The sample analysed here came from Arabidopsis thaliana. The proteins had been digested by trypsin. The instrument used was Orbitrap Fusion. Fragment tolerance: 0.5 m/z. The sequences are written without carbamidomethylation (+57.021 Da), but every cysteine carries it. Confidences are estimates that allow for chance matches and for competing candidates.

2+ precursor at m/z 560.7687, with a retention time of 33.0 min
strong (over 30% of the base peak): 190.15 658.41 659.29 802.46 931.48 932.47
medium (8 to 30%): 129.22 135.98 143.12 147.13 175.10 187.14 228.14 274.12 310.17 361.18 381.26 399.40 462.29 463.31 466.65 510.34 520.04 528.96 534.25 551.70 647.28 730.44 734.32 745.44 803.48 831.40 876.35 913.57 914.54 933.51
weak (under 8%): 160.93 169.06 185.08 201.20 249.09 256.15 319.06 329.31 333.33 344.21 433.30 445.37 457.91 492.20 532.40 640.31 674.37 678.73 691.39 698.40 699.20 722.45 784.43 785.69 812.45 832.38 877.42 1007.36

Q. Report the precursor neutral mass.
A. It comes to 1119.523 Da, via (m/z − 1.00728) × 2.

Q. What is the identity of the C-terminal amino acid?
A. That is arginine (R).

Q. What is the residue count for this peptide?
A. 10 amino acid residues.

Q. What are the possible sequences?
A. (ac)-M(ox)EGSPVTSVR - 99%

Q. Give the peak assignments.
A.
y1 +R: 175.10
y2 +V: 274.12
y3 +S: 361.18
y4 +T: 462.29
y6 +PV: 658.41
y7 +S: 745.44
y8 +G: 802.46
y9 +E: 931.48
b1 +(ac)-M(ox): 190.15
b2 +E: 319.06
y2-H2O: 256.15
y3-NH3: 344.21
y6-H2O: 640.31
y8-H2O: 784.43
y9-H2O: 913.57
precursor-H2O++: 551.70
y8 iso1: 803.48
y9-H2O iso1: 914.54
y9 iso1: 932.47

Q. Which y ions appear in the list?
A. y1, y2, y3, y4, y6, y7, y8 and y9.

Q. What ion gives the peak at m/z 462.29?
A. Identity of m/z 462.29: y4 - the last 4 residues (TSVR), charge 1+.